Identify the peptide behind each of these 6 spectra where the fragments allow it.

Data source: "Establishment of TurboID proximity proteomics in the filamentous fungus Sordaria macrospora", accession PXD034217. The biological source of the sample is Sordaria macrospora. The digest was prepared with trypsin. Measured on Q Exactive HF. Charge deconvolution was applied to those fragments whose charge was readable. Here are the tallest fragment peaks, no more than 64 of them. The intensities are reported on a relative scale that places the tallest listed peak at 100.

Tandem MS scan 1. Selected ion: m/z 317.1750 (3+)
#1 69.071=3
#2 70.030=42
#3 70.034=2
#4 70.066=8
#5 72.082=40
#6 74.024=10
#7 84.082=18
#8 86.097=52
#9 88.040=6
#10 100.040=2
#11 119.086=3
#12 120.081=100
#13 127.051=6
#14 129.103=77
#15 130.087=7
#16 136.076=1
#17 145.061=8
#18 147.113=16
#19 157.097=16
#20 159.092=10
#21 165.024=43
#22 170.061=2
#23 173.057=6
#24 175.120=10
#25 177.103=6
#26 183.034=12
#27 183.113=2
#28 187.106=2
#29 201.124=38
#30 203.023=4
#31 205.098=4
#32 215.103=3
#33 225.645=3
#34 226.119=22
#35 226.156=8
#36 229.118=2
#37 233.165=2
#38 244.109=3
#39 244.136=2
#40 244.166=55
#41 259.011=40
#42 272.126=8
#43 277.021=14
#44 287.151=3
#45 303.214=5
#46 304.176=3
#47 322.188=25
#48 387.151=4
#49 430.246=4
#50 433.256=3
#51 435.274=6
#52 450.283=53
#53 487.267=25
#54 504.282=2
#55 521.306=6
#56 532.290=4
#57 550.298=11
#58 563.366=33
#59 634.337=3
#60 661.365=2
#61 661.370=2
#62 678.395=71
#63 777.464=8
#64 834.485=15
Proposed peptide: [Formyl]-AATDLFRK
Confidence in the match: tentative
Other candidates: [Formyl]-AATDFLRK - speculative
Two adjacent residues could be the other way round.
Observed mass: 948.503 Da
Peak labels, taking the likeliest candidate:
#1 69.071=3 = unassigned
#2 70.030=42 = unassigned
#3 70.034=2 = unassigned
#4 70.066=8 = unassigned
#5 72.082=40 = unassigned
#6 74.024=10 = unassigned
#7 84.082=18 = K-NH3 immonium
#8 86.097=52 = L/I immonium
#9 88.040=6 = D immonium
#10 100.040=2 = b1
#11 119.086=3 = unassigned
#12 120.081=100 = F immonium
#13 127.051=6 = unassigned
#14 129.103=77 = y1-H2O
#15 130.087=7 = y1-NH3
#16 136.076=1 = unassigned
#17 145.061=8 = unassigned
#18 147.113=16 = y1
#19 157.097=16 = unassigned
#20 159.092=10 = unassigned
#21 165.024=43 = unassigned
#22 170.061=2 = unassigned
#23 173.057=6 = unassigned
#24 175.120=10 = unassigned
#25 177.103=6 = unassigned
#26 183.034=12 = unassigned
#27 183.113=2 = unassigned
#28 187.106=2 = unassigned
#29 201.124=38 = unassigned
#30 203.023=4 = unassigned
#31 205.098=4 = unassigned
#32 215.103=3 = unassigned
#33 225.645=3 = y3^2
#34 226.119=22 = unassigned
#35 226.156=8 = unassigned
#36 229.118=2 = unassigned
#37 233.165=2 = unassigned
#38 244.109=3 = unassigned
#39 244.136=2 = unassigned
#40 244.166=55 = unassigned
#41 259.011=40 = unassigned
#42 272.126=8 = b3
#43 277.021=14 = unassigned
#44 287.151=3 = unassigned
#45 303.214=5 = y2
#46 304.176=3 = unassigned
#47 322.188=25 = unassigned
#48 387.151=4 = b4
#49 430.246=4 = unassigned
#50 433.256=3 = y3-NH3
#51 435.274=6 = unassigned
#52 450.283=53 = y3
#53 487.267=25 = unassigned
#54 504.282=2 = unassigned
#55 521.306=6 = unassigned
#56 532.290=4 = internal DLFR
#57 550.298=11 = unassigned
#58 563.366=33 = y4
#59 634.337=3 = unassigned
#60 661.365=2 = y5-NH3
#61 661.370=2 = unassigned
#62 678.395=71 = y5
#63 777.464=8 = unassigned
#64 834.485=15 = unassigned

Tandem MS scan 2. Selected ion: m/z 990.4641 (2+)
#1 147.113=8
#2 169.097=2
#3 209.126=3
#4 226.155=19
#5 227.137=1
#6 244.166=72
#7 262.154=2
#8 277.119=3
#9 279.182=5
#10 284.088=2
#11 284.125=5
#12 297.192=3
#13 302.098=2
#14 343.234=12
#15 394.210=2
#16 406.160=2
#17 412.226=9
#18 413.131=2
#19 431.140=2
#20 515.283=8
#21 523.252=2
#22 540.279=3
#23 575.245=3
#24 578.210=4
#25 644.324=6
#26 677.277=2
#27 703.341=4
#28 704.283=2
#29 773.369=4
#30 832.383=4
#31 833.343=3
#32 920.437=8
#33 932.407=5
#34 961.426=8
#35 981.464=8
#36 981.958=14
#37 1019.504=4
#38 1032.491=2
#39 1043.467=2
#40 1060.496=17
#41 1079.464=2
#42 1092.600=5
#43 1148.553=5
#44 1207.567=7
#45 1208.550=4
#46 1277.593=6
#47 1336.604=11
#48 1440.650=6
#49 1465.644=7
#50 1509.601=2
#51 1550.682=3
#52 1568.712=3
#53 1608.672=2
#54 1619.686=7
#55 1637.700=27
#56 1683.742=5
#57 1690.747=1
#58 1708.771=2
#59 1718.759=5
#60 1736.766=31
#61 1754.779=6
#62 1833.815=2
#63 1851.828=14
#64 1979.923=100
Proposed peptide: KPADQYEEVFEEGDVPK
Confidence in the match: firm
Mods: none
Formula: C88H130N20O32
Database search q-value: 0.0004
Observed mass: 1978.914 Da
Peak labels:
#1 147.113=8 = y1
#2 169.097=2 = internal PA
#3 209.126=3 = b2-NH3
#4 226.155=19 = b2
#5 227.137=1 = y2-NH3
#6 244.166=72 = y2
#7 262.154=2 = unassigned
#8 277.119=3 = internal FE
#9 279.182=5 = b3-H2O
#10 284.088=2 = internal EGD-H2O
#11 284.125=5 = internal PAD
#12 297.192=3 = b3
#13 302.098=2 = internal EGD
#14 343.234=12 = y3
#15 394.210=2 = b4-H2O
#16 406.160=2 = internal FEE
#17 412.226=9 = unassigned
#18 413.131=2 = unassigned
#19 431.140=2 = internal EEGD
#20 515.283=8 = y5
#21 523.252=2 = b5-NH3
#22 540.279=3 = b5
#23 575.245=3 = internal PADQY
#24 578.210=4 = unassigned
#25 644.324=6 = y6
#26 677.277=2 = unassigned
#27 703.341=4 = b6
#28 704.283=2 = unassigned
#29 773.369=4 = y7
#30 832.383=4 = b7
#31 833.343=3 = unassigned
#32 920.437=8 = y8
#33 932.407=5 = unassigned
#34 961.426=8 = b8
#35 981.464=8 = precursor-H2O^2
#36 981.958=14 = precursor-NH3^2
#37 1019.504=4 = y9
#38 1032.491=2 = unassigned
#39 1043.467=2 = b9-NH3
#40 1060.496=17 = b9
#41 1079.464=2 = unassigned
#42 1092.600=5 = unassigned
#43 1148.553=5 = y10
#44 1207.567=7 = b10
#45 1208.550=4 = unassigned
#46 1277.593=6 = y11
#47 1336.604=11 = b11
#48 1440.650=6 = y12
#49 1465.644=7 = b12
#50 1509.601=2 = unassigned
#51 1550.682=3 = unassigned
#52 1568.712=3 = y13
#53 1608.672=2 = unassigned
#54 1619.686=7 = b14-H2O
#55 1637.700=27 = b14
#56 1683.742=5 = y14
#57 1690.747=1 = unassigned
#58 1708.771=2 = a15
#59 1718.759=5 = b15-H2O
#60 1736.766=31 = b15
#61 1754.779=6 = y15
#62 1833.815=2 = b16
#63 1851.828=14 = y16
#64 1979.923=100 = precursor

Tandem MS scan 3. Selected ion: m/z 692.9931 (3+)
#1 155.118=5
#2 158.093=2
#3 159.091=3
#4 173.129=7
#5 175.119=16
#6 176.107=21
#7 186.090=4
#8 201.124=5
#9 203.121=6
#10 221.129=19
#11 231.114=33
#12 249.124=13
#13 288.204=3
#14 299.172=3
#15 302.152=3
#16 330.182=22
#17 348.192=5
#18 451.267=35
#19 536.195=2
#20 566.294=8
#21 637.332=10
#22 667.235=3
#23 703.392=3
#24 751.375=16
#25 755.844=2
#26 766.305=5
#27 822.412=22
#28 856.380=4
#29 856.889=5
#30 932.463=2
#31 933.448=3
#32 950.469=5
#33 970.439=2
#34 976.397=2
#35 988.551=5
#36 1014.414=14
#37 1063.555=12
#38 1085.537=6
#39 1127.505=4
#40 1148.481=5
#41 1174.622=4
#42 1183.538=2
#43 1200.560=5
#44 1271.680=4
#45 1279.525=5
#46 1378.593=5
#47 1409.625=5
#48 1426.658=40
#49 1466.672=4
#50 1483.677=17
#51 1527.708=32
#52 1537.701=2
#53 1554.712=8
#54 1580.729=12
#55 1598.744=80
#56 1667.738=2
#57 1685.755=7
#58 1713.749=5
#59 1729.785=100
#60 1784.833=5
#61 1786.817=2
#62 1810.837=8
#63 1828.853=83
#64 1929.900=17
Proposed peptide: FTVMATPEDLQANADYIR with a sodium ion in place of a proton (+21.982 Da) (unlocalised)
Confidence in the match: good
Observed mass: 2075.957 Da
Peak labels:
#1 155.118=5 = unassigned
#2 158.093=2 = y1-NH3
#3 159.091=3 = unassigned
#4 173.129=7 = internal TV-CO
#5 175.119=16 = y1
#6 176.107=21 = unassigned
#7 186.090=4 = unassigned
#8 201.124=5 = internal TV
#9 203.121=6 = unassigned
#10 221.129=19 = a2
#11 231.114=33 = b2-H2O
#12 249.124=13 = b2
#13 288.204=3 = y2
#14 299.172=3 = unassigned
#15 302.152=3 = internal VMA
#16 330.182=22 = b3-H2O
#17 348.192=5 = b3
#18 451.267=35 = y3
#19 536.195=2 = unassigned
#20 566.294=8 = y4
#21 637.332=10 = y5
#22 667.235=3 = unassigned
#23 703.392=3 = unassigned
#24 751.375=16 = y6
#25 755.844=2 = y13-NH3^2
#26 766.305=5 = unassigned
#27 822.412=22 = y7
#28 856.380=4 = unassigned
#29 856.889=5 = y15-NH3^2
#30 932.463=2 = y8-H2O
#31 933.448=3 = y8-NH3
#32 950.469=5 = y8
#33 970.439=2 = unassigned
#34 976.397=2 = unassigned
#35 988.551=5 = unassigned
#36 1014.414=14 = b9
#37 1063.555=12 = y9
#38 1085.537=6 = unassigned
#39 1127.505=4 = b10
#40 1148.481=5 = unassigned
#41 1174.622=4 = unassigned
#42 1183.538=2 = unassigned
#43 1200.560=5 = unassigned
#44 1271.680=4 = unassigned
#45 1279.525=5 = unassigned
#46 1378.593=5 = unassigned
#47 1409.625=5 = y12-NH3
#48 1426.658=40 = y12
#49 1466.672=4 = unassigned
#50 1483.677=17 = unassigned
#51 1527.708=32 = y13
#52 1537.701=2 = unassigned
#53 1554.712=8 = unassigned
#54 1580.729=12 = y14-H2O
#55 1598.744=80 = y14
#56 1667.738=2 = unassigned
#57 1685.755=7 = unassigned
#58 1713.749=5 = unassigned
#59 1729.785=100 = y15
#60 1784.833=5 = unassigned
#61 1786.817=2 = unassigned
#62 1810.837=8 = y16-H2O
#63 1828.853=83 = y16
#64 1929.900=17 = y17

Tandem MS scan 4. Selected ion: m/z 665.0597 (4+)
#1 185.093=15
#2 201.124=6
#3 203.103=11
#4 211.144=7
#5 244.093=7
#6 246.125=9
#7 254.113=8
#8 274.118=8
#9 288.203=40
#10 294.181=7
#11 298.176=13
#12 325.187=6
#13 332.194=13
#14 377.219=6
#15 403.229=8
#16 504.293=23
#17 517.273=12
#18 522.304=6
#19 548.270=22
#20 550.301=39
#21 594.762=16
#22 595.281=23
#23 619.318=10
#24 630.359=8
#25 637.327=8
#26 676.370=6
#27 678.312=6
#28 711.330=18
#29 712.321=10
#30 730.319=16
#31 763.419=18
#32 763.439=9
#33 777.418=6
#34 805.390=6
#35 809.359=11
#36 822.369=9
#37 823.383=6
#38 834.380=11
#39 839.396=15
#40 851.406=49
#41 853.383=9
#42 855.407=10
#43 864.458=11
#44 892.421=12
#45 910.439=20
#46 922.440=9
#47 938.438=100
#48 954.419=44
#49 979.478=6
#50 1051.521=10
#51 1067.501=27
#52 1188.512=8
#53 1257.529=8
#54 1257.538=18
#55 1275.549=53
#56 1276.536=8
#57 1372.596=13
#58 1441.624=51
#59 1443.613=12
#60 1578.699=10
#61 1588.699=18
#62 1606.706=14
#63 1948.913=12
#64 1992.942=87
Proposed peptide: KIEYHADDTDSPSFLSWDFS[Formyl]LR
Confidence in the match: speculative
Observed mass: 2656.210 Da
Peak labels:
#1 185.093=15 = internal SP
#2 201.124=6 = internal LS
#3 203.103=11 = unassigned
#4 211.144=7 = unassigned
#5 244.093=7 = unassigned
#6 246.125=9 = internal SW-CO
#7 254.113=8 = unassigned
#8 274.118=8 = internal SW
#9 288.203=40 = y2
#10 294.181=7 = unassigned
#11 298.176=13 = unassigned
#12 325.187=6 = unassigned
#13 332.194=13 = unassigned
#14 377.219=6 = unassigned
#15 403.229=8 = y3
#16 504.293=23 = unassigned
#17 517.273=12 = unassigned
#18 522.304=6 = unassigned
#19 548.270=22 = unassigned
#20 550.301=39 = y4
#21 594.762=16 = b10^2
#22 595.281=23 = unassigned
#23 619.318=10 = unassigned
#24 630.359=8 = unassigned
#25 637.327=8 = unassigned
#26 676.370=6 = unassigned
#27 678.312=6 = unassigned
#28 711.330=18 = unassigned
#29 712.321=10 = unassigned
#30 730.319=16 = b13^2
#31 763.419=18 = unassigned
#32 763.439=9 = unassigned
#33 777.418=6 = unassigned
#34 805.390=6 = unassigned
#35 809.359=11 = unassigned
#36 822.369=9 = unassigned
#37 823.383=6 = unassigned
#38 834.380=11 = y6-NH3
#39 839.396=15 = b7-H2O
#40 851.406=49 = y6
#41 853.383=9 = unassigned
#42 855.407=10 = unassigned
#43 864.458=11 = unassigned
#44 892.421=12 = unassigned
#45 910.439=20 = unassigned
#46 922.440=9 = unassigned
#47 938.438=100 = y7
#48 954.419=44 = unassigned
#49 979.478=6 = unassigned
#50 1051.521=10 = y8
#51 1067.501=27 = unassigned
#52 1188.512=8 = b10
#53 1257.529=8 = unassigned
#54 1257.538=18 = b11-H2O
#55 1275.549=53 = b11
#56 1276.536=8 = unassigned
#57 1372.596=13 = b12
#58 1441.624=51 = b13-H2O
#59 1443.613=12 = unassigned
#60 1578.699=10 = a14
#61 1588.699=18 = b14-H2O
#62 1606.706=14 = b14
#63 1948.913=12 = unassigned
#64 1992.942=87 = unassigned

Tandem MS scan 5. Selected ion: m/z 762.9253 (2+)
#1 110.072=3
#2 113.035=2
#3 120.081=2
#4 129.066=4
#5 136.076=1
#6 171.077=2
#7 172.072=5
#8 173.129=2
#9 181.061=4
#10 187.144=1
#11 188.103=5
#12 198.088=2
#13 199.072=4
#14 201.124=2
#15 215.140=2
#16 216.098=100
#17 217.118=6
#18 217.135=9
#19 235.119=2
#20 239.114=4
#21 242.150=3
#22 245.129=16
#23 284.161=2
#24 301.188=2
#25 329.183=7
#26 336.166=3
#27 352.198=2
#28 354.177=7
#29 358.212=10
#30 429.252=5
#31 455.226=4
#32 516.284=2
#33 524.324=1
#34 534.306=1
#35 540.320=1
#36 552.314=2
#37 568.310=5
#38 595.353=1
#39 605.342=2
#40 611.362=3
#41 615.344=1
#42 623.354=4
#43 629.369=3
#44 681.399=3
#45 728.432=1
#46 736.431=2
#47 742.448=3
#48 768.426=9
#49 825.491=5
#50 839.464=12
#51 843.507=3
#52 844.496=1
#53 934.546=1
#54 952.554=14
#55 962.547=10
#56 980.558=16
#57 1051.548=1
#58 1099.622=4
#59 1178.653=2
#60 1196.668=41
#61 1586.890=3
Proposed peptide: TNIPFLASLLTHPT
Confidence in the match: firm
Mods: none
Formula: C71H113N17O20
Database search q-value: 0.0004
Observed mass: 1523.836 Da
Peak labels:
#1 110.072=3 = H immonium
#2 113.035=2 = unassigned
#3 120.081=2 = F immonium
#4 129.066=4 = unassigned
#5 136.076=1 = unassigned
#6 171.077=2 = unassigned
#7 172.072=5 = unassigned
#8 173.129=2 = internal SL-CO
#9 181.061=4 = unassigned
#10 187.144=1 = internal LT-CO
#11 188.103=5 = a2
#12 198.088=2 = b2-H2O
#13 199.072=4 = b2-NH3
#14 201.124=2 = internal SL
#15 215.140=2 = internal LT
#16 216.098=100 = b2
#17 217.118=6 = y2
#18 217.135=9 = internal PF-CO
#19 235.119=2 = internal HP
#20 239.114=4 = internal TH
#21 242.150=3 = unassigned
#22 245.129=16 = internal PF
#23 284.161=2 = unassigned
#24 301.188=2 = a3
#25 329.183=7 = b3
#26 336.166=3 = y3-H2O
#27 352.198=2 = internal LTH
#28 354.177=7 = y3
#29 358.212=10 = internal IPF
#30 429.252=5 = internal PFLA
#31 455.226=4 = y4
#32 516.284=2 = internal PFLAS
#33 524.324=1 = unassigned
#34 534.306=1 = unassigned
#35 540.320=1 = unassigned
#36 552.314=2 = unassigned
#37 568.310=5 = y5
#38 595.353=1 = unassigned
#39 605.342=2 = unassigned
#40 611.362=3 = unassigned
#41 615.344=1 = unassigned
#42 623.354=4 = unassigned
#43 629.369=3 = internal PFLASL
#44 681.399=3 = y6
#45 728.432=1 = unassigned
#46 736.431=2 = unassigned
#47 742.448=3 = unassigned
#48 768.426=9 = y7
#49 825.491=5 = unassigned
#50 839.464=12 = y8
#51 843.507=3 = unassigned
#52 844.496=1 = unassigned
#53 934.546=1 = y9-H2O
#54 952.554=14 = y9
#55 962.547=10 = unassigned
#56 980.558=16 = unassigned
#57 1051.548=1 = unassigned
#58 1099.622=4 = y10
#59 1178.653=2 = y11-H2O
#60 1196.668=41 = y11
#61 1586.890=3 = unassigned

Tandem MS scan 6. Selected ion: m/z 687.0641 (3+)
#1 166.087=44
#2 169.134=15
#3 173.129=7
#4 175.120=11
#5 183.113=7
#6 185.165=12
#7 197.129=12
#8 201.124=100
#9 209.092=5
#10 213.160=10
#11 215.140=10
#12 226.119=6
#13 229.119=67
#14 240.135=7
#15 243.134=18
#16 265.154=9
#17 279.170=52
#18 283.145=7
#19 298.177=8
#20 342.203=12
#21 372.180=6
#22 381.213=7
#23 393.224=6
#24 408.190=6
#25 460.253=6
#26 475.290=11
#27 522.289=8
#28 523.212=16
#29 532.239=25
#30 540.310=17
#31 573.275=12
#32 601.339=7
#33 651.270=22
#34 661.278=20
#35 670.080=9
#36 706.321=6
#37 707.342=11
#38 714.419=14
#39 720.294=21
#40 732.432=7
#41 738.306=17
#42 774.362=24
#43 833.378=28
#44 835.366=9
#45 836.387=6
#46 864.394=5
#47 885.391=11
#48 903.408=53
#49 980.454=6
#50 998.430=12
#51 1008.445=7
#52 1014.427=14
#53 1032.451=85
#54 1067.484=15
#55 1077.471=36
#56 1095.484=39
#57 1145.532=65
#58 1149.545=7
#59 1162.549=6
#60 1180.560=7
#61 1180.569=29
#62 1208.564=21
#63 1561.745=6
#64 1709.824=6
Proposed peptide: VLYAATLLAEPSLLEPVFL
Confidence in the match: tentative
Observed mass: 2058.170 Da
Peak labels:
#1 166.087=44 = unassigned
#2 169.134=15 = unassigned
#3 173.129=7 = unassigned
#4 175.120=11 = unassigned
#5 183.113=7 = unassigned
#6 185.165=12 = a2
#7 197.129=12 = unassigned
#8 201.124=100 = unassigned
#9 209.092=5 = unassigned
#10 213.160=10 = b2
#11 215.140=10 = unassigned
#12 226.119=6 = unassigned
#13 229.119=67 = unassigned
#14 240.135=7 = unassigned
#15 243.134=18 = unassigned
#16 265.154=9 = unassigned
#17 279.170=52 = y2
#18 283.145=7 = unassigned
#19 298.177=8 = unassigned
#20 342.203=12 = unassigned
#21 372.180=6 = unassigned
#22 381.213=7 = unassigned
#23 393.224=6 = unassigned
#24 408.190=6 = unassigned
#25 460.253=6 = unassigned
#26 475.290=11 = y4
#27 522.289=8 = unassigned
#28 523.212=16 = unassigned
#29 532.239=25 = unassigned
#30 540.310=17 = unassigned
#31 573.275=12 = unassigned
#32 601.339=7 = b6-H2O
#33 651.270=22 = unassigned
#34 661.278=20 = unassigned
#35 670.080=9 = unassigned
#36 706.321=6 = unassigned
#37 707.342=11 = unassigned
#38 714.419=14 = b7-H2O
#39 720.294=21 = unassigned
#40 732.432=7 = b7
#41 738.306=17 = unassigned
#42 774.362=24 = unassigned
#43 833.378=28 = unassigned
#44 835.366=9 = unassigned
#45 836.387=6 = unassigned
#46 864.394=5 = unassigned
#47 885.391=11 = unassigned
#48 903.408=53 = unassigned
#49 980.454=6 = unassigned
#50 998.430=12 = unassigned
#51 1008.445=7 = unassigned
#52 1014.427=14 = unassigned
#53 1032.451=85 = unassigned
#54 1067.484=15 = unassigned
#55 1077.471=36 = unassigned
#56 1095.484=39 = unassigned
#57 1145.532=65 = unassigned
#58 1149.545=7 = unassigned
#59 1162.549=6 = unassigned
#60 1180.560=7 = unassigned
#61 1180.569=29 = unassigned
#62 1208.564=21 = unassigned
#63 1561.745=6 = unassigned
#64 1709.824=6 = unassigned